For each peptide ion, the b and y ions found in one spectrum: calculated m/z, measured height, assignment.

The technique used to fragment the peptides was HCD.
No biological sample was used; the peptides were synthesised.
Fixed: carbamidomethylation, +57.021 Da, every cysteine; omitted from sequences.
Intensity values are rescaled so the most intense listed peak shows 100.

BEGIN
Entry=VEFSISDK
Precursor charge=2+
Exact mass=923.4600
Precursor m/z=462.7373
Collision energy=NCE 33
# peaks
147.113 (22) = y1
229.118 (52) = b2
262.140 (24) = y2
348.682 (1) = y6²⁺
349.172 (76) = y3
376.187 (1) = b3
462.256 (25) = y4
463.219 (1) = b4
549.288 (43) = y5
696.356 (100) = y6
825.399 (40) = y7
END

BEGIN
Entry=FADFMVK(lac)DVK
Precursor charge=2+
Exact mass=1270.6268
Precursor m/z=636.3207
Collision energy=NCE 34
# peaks
147.113 (45) = y1
219.113 (70) = b2
246.181 (42) = y2
334.140 (100) = b3
361.208 (33) = y3
481.208 (5) = b4
561.324 (78) = y4
612.249 (3) = b5
660.393 (76) = y5
791.433 (71) = y6
938.502 (51) = y7
1053.529 (83) = y8
1124.566 (41) = y9
END

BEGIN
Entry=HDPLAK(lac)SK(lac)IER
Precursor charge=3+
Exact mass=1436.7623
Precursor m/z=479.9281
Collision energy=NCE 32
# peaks
175.119 (94) = y1
253.093 (86) = b2
304.162 (28) = y2
350.146 (19) = b3
352.701 (10) = y5²⁺
367.695 (5) = b6²⁺
417.246 (41) = y3
452.759 (12) = y6²⁺
463.230 (17) = b4
488.277 (2) = y7²⁺
511.269 (8) = b8²⁺
534.267 (32) = b5
617.362 (25) = y4
704.394 (100) = y5
734.383 (7) = b6
904.510 (20) = y6
975.547 (20) = y7
1021.531 (1) = b8
END

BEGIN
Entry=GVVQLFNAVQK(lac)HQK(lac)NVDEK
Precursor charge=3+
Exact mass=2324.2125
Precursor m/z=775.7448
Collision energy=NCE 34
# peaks
147.113 (100) = y1
157.097 (48) = b2
256.166 (32) = b3
276.155 (80) = y2
384.224 (13) = b4
391.182 (36) = y3
490.251 (16) = y4
604.294 (21) = y5
635.325 (8) = y9²⁺
699.355 (13) = y10²⁺
748.889 (27) = y11²⁺
784.407 (25) = y12²⁺
804.410 (35) = y6
841.429 (37) = y13²⁺
914.963 (83) = y14²⁺
918.492 (17) = b15²⁺
932.468 (20) = y7
971.505 (24) = y15²⁺
1035.534 (9) = y16²⁺
1069.527 (54) = y8
1269.643 (32) = y9
1397.702 (30) = y10
1496.770 (21) = y11
END

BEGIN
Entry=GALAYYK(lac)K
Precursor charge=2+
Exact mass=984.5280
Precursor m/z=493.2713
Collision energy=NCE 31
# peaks
129.066 (24) = b2
147.113 (82) = y1
242.150 (100) = b3
313.187 (10) = b4
337.181 (7) = y4²⁺
347.229 (82) = y2
372.700 (5) = y5²⁺
476.250 (8) = b5
510.292 (60) = y3
639.314 (1) = b6
673.356 (79) = y4
744.393 (91) = y5
839.430 (3) = b7
857.477 (18) = y6
END

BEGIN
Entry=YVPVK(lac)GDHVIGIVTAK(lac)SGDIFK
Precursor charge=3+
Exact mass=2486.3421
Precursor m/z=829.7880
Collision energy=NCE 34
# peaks
147.113 (41) = y1
263.139 (25) = b2
294.181 (61) = y2
407.265 (18) = y3
433.735 (10) = y7²⁺
469.253 (7) = y8²⁺
579.314 (26) = y5
666.346 (63) = y6
866.462 (52) = y7
937.499 (40) = y8
1038.547 (100) = y9
1067.552 (11) = b9
1113.112 (39) = y20²⁺
1137.615 (46) = y10
1180.636 (7) = b10
1237.658 (13) = b11
1250.699 (9) = y11
1307.721 (47) = y12
1350.742 (41) = b12
1420.805 (37) = y13
END

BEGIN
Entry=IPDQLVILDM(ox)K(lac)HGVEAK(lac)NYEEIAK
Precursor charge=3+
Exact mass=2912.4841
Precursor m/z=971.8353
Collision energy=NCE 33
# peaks
147.113 (21) = y1
211.144 (9) = b2
218.150 (34) = y2
326.171 (17) = b3
331.234 (24) = y3
454.230 (100) = b4
460.277 (18) = y4
567.314 (27) = b5
589.319 (11) = y5
633.814 (4) = y10²⁺
666.382 (40) = b6
752.383 (13) = y6
774.908 (3) = b13²⁺
779.466 (13) = b7
780.389 (23) = y13²⁺
824.442 (3) = b14²⁺
866.425 (22) = y7
880.447 (9) = y14²⁺
888.964 (8) = b15²⁺
892.550 (4) = b8
924.482 (7) = b16²⁺
953.964 (14) = y15²⁺
1007.577 (4) = b9
1011.478 (18) = y16²⁺
1024.540 (4) = b17²⁺
1066.542 (13) = y8
1068.020 (43) = y17²⁺
1081.562 (13) = b18²⁺
1124.562 (49) = y18²⁺
1137.579 (23) = y9
1154.613 (4) = b10
1163.093 (4) = b19²⁺
1174.096 (48) = y19²⁺
1230.638 (15) = y20²⁺
1266.621 (24) = y10
1294.667 (5) = y21²⁺
1352.181 (16) = y22²⁺
1365.690 (11) = y11
1400.707 (6) = y23²⁺
1422.711 (52) = y12
1559.770 (27) = y13
1759.886 (3) = y14
END

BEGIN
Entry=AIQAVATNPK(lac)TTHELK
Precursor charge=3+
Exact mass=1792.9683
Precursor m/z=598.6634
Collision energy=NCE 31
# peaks
147.113 (100) = y1
185.128 (41) = b2
260.197 (13) = y2
313.187 (36) = b3
384.224 (32) = b4
389.239 (2) = y3
483.293 (10) = b5
513.285 (93) = y8²⁺
554.330 (3) = b6
570.306 (36) = y9²⁺
620.830 (7) = y10²⁺
627.346 (20) = y5
656.349 (41) = y11²⁺
705.883 (9) = y12²⁺
728.394 (24) = y6
741.402 (29) = y13²⁺
824.439 (2) = b15²⁺
928.510 (5) = y7
1025.563 (62) = y8
1139.605 (21) = y9
1240.653 (7) = y10
1311.690 (6) = y11
1410.759 (3) = y12
END

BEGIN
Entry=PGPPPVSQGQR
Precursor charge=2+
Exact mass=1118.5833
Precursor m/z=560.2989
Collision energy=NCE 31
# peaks
155.081 (48) = b2
175.119 (7) = y1
252.134 (16) = b3
303.178 (1) = y2
349.187 (10) = b4
360.199 (1) = y3
386.209 (14) = y7²⁺
434.735 (59) = y8²⁺
446.240 (1) = b5
483.262 (100) = y9²⁺
488.258 (3) = y4
511.773 (8) = y10²⁺
545.308 (1) = b6
575.290 (8) = y5
632.340 (2) = b7
674.358 (2) = y6
771.411 (41) = y7
817.420 (1) = b9
868.464 (61) = y8
945.479 (1) = b10
965.516 (5) = y9
1022.538 (13) = y10
END

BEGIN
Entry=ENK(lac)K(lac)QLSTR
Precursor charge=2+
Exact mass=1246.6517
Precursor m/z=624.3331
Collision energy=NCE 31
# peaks
175.119 (100) = y1
244.093 (4) = b2
276.167 (13) = y2
363.199 (30) = y3
402.732 (2) = y6²⁺
444.209 (9) = b3
476.283 (22) = y4
502.790 (7) = y7²⁺
537.277 (1) = b8²⁺
559.812 (1) = y8²⁺
604.341 (33) = y5
772.384 (1) = b5
804.457 (25) = y6
1004.573 (8) = y7
1073.547 (10) = b8
1118.616 (1) = y8
END